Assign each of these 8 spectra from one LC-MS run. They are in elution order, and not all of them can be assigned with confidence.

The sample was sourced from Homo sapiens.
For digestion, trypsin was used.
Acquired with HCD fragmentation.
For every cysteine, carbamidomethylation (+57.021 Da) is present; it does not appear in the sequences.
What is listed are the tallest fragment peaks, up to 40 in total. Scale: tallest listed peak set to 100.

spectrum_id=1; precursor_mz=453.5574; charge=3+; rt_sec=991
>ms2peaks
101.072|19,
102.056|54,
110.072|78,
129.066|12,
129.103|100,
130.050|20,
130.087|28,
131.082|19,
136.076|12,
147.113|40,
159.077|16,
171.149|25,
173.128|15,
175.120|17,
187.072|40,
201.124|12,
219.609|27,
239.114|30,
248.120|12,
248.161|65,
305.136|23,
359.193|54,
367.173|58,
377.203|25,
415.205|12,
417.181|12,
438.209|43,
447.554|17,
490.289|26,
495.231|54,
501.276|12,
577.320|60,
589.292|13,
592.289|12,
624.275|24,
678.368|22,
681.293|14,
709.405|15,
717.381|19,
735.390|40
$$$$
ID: HTQAGEGTSLETK (prob. 99%)
Annotated peaks: 101.072 = imm(Q) | 102.056 = imm(E) | 110.072 = imm(H) | 129.066 = int. AG | 129.103 = y1-H2O | 130.087 = y1-NH3 | 131.082 = int. GT-CO | 147.113 = y1 | 159.077 = int. GT | 173.128 = int. SL-CO | 187.072 = int. GE | 201.124 = int. SL | 219.609 = b4++ | 239.114 = b2 | 248.120 = b5++ | 248.161 = y2 | 359.193 = y3-H2O | 367.173 = b3 | 377.203 = y3 | 438.209 = b4 | 447.554 = prec-H2O+++ | 490.289 = y4 | 495.231 = b5 | 577.320 = y5 | 624.275 = b6 | 678.368 = y6 | 681.293 = b7 | 717.381 = y7-H2O | 735.390 = y7

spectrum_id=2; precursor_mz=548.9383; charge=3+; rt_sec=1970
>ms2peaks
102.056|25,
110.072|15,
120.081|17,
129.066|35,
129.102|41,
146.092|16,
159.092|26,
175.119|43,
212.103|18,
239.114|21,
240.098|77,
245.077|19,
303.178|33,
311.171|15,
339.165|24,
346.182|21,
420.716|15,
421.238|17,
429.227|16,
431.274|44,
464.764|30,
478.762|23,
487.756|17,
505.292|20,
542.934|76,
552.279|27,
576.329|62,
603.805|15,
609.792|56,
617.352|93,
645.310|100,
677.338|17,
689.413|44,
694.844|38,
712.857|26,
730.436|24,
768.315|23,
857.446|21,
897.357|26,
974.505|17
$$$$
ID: QQVADEDEIWKQR (prob. 99%)
Annotated peaks: 102.056 = imm(E) | 159.092 = imm(W) | 175.119 = y1 | 239.114 = b2-H2O | 240.098 = b2-NH3 | 245.077 = int. DE | 303.178 = y2 | 339.165 = b3-NH3 | 421.238 = y6-H2O++ | 431.274 = y3 | 487.756 = y7++ | 542.934 = prec-H2O+++ | 552.279 = y8++ | 609.792 = y9++ | 617.352 = y4 | 645.310 = y10++ | 694.844 = y11++ | 730.436 = y5 | 768.315 = b7-H2O | 897.357 = b8-H2O | 974.505 = y7

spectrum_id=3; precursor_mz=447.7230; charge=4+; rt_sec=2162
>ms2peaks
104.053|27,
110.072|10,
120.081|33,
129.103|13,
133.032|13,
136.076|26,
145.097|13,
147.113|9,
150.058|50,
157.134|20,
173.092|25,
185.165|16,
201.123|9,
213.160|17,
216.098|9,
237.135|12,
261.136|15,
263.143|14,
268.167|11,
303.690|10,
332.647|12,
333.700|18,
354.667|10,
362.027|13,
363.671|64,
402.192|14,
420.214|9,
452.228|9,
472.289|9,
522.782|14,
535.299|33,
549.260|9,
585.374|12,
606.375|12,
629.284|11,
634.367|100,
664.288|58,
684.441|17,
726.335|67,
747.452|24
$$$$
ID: MRNFDLTAIPCANHK (prob. 99%)
Annotated peaks: 104.053 = imm(M) | 110.072 = imm(H) | 120.081 = imm(F) | 129.103 = y1-H2O | 147.113 = y1 | 332.647 = b5++ | 363.671 = y6++ | 402.192 = b3 | 420.214 = y7++ | 452.228 = y4-NH3 | 549.260 = b4 | 629.284 = y5 | 664.288 = b5 | 726.335 = y6

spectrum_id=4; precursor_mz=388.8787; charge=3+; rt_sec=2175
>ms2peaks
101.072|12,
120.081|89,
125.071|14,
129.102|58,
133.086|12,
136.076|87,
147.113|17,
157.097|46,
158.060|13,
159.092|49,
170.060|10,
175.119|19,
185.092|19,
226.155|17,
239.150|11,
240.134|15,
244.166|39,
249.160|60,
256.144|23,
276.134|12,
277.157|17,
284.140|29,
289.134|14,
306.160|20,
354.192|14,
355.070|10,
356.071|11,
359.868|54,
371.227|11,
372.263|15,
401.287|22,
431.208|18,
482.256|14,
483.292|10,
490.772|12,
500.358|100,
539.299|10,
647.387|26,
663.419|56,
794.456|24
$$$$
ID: SPWFFQKPK (prob. 99%)
Annotated peaks: 101.072 = imm(Q) | 120.081 = imm(F) | 129.102 = y1-H2O | 147.113 = y1 | 157.097 = a2 | 159.092 = imm(W) | 185.092 = b2 | 226.155 = y2-H2O | 244.166 = y2 | 359.868 = y8+++ | 372.263 = y3 | 431.208 = int. PWF | 482.256 = y7-NH3++ | 483.292 = y4-NH3 | 490.772 = y7++ | 539.299 = y8++ | 647.387 = y5 | 794.456 = y6

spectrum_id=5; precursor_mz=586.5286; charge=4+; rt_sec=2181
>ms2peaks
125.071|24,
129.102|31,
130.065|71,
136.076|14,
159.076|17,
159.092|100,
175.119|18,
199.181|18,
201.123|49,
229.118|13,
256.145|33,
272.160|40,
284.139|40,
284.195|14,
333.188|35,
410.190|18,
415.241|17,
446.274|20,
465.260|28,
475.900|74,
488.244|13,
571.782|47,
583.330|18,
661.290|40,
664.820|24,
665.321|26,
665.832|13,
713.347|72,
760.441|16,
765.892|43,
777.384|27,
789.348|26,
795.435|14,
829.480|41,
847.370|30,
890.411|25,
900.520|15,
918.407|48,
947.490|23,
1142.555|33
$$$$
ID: SRTDNSWAPWSETNQHIGTR (prob. 90%)
Annotated peaks: 159.076 = int. GT | 159.092 = imm(W) | 175.119 = y1 | 256.145 = int. PW-CO | 272.160 = int. IGT | 284.139 = int. PW | 333.188 = y3 | 446.274 = y4 | 475.900 = y12+++ | 571.782 = y10++ | 583.330 = y5 | 661.290 = b6 | 664.820 = y11++ | 665.321 = y11++ isotope | 713.347 = y12++ | 847.370 = b7 | 890.411 = a8 | 918.407 = b8 | 1142.555 = y10

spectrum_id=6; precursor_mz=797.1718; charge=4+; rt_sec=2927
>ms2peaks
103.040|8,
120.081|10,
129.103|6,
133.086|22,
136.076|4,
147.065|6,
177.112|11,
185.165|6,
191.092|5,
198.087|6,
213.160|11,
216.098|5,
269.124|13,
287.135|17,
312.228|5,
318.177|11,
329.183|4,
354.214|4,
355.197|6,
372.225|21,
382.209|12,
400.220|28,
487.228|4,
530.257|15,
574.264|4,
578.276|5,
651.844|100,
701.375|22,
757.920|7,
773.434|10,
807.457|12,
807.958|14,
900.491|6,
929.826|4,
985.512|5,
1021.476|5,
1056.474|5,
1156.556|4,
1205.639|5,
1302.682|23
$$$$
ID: AGSALPGFANSPAGSTSVVLVPPAHGTLVPDGNK (prob. 90%)
Annotated peaks: 120.081 = imm(F) | 129.103 = y1-H2O | 185.165 = int. VL-CO | 198.087 = b3-H2O | 213.160 = int. VL | 216.098 = b3 | 269.124 = b4-H2O | 287.135 = b4 | 312.228 = int. VVL | 318.177 = y3 | 329.183 = int. GSAL | 372.225 = a5 | 382.209 = b5-H2O | 400.220 = b5 | 487.228 = int. PGFAN | 530.257 = y5 | 574.264 = int. PGFANS | 651.844 = y13++ | 757.920 = y15++ | 807.457 = y16++ | 807.958 = y16++ isotope | 1205.639 = y12 | 1302.682 = y13

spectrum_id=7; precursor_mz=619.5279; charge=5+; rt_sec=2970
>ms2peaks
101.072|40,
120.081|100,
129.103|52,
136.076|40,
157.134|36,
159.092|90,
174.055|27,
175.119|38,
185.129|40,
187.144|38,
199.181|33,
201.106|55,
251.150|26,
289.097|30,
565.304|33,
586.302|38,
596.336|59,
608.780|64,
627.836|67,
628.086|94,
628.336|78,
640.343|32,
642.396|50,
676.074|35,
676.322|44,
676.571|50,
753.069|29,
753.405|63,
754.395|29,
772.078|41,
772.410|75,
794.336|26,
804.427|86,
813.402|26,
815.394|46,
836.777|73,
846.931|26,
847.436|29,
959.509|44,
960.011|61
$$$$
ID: LALCQPPGPELPKWWEPVRHDGELLR (prob. 90%)
Annotated peaks: 101.072 = imm(Q) | 157.134 = a2 | 159.092 = imm(W) | 175.119 = y1 | 185.129 = b2 | 586.302 = b5 | 596.336 = y10++ | 753.069 = y18+++ | 753.405 = y18+++ isotope | 772.078 = y19+++ | 772.410 = y19+++ isotope | 804.427 = y20+++ | 836.777 = y21+++ | 846.931 = y13++ | 847.436 = y13++ isotope | 959.509 = y15++ | 960.011 = y15++ isotope

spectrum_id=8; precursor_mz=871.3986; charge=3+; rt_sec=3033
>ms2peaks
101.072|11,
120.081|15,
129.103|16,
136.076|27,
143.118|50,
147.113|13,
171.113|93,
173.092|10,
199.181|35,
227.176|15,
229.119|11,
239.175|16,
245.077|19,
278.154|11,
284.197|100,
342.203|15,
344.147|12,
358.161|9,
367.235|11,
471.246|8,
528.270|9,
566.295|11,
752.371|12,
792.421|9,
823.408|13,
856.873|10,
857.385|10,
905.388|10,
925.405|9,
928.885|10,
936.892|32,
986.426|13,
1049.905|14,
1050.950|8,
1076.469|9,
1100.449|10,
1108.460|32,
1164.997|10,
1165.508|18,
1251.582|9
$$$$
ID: AVLIDEVCTMNDGPHSALYTM[+15.9949]MK (prob. 75%); or AVLIDEVCTM[+15.9949]NDGPHSALYTMMK (prob. 10%); or AVLIDEVCTMNDGPHSALYTMM[+15.9949]K (prob. 5%)
Annotated peaks (top candidate): 129.103 = y1-H2O | 136.076 = imm(Y) | 143.118 = a2 | 147.113 = y1 | 171.113 = b2 | 199.181 = int. LI-CO | 227.176 = int. LI | 229.119 = int. ID | 245.077 = int. DE | 278.154 = y2 | 284.197 = b3 | 342.203 = int. LID | 344.147 = int. DEV | 358.161 = int. IDE | 471.246 = int. LIDE | 856.873 = y15++ | 936.892 = y16++ | 986.426 = y17++ | 1050.950 = y18++ | 1076.469 = y19-CH4SO++ | 1108.460 = y19++ | 1164.997 = y20++ | 1165.508 = y20++ isotope | 1251.582 = y11